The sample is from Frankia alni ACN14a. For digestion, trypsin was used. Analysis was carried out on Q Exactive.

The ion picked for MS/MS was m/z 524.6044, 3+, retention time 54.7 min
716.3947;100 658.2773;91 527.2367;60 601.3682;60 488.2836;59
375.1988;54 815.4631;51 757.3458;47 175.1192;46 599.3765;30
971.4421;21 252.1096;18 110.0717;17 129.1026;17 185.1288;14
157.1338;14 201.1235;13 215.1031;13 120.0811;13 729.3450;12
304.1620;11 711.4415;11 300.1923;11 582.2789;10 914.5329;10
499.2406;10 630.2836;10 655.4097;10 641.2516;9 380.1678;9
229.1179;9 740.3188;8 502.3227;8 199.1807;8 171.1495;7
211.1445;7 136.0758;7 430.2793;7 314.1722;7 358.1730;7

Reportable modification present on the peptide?
No, none to report.

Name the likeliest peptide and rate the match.
1) HNAGFMVVDLLAER, probability 0.99

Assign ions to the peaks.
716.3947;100[y6] 658.2773;91[b6] 527.2367;60[b5] 601.3682;60[y5] 488.2836;59[y4]
375.1988;54[y3] 815.4631;51[y7] 757.3458;47[b7] 175.1192;46[y1] 599.3765;30[unassigned]
971.4421;21[b9] 252.1096;18[b2] 110.0717;17[imm H] 129.1026;17[unassigned] 185.1288;14[int LA]
157.1338;14[int LA-CO] 201.1235;13[int DL-CO] 215.1031;13[int VD] 120.0811;13[imm F] 729.3450;12[unassigned]
304.1620;11[y2] 711.4415;11[unassigned] 300.1923;11[unassigned] 582.2789;10[unassigned] 914.5329;10[y8]
499.2406;10[a5] 630.2836;10[a6] 655.4097;10[unassigned] 641.2516;9[b6-NH3] 380.1678;9[b4]
229.1179;9[int DL] 740.3188;8[b7-NH3] 502.3227;8[unassigned] 199.1807;8[unassigned] 171.1495;7[unassigned]
211.1445;7[unassigned] 136.0758;7[unassigned] 430.2793;7[unassigned] 314.1722;7[int VVD] 358.1730;7[y3-NH3]

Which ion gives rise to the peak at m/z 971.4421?
It is b9 at m/z 971.4421: the first 9 residues (HNAGFMVVD), charge 1+.

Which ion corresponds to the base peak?
Ion: y6. m/z: 716.3947. Corresponds to the last 6 residues (DLLAER), charge 1+.

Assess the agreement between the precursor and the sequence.
Using the theoretical m/z of 524.6048, one obtains an error of -0.8 ppm.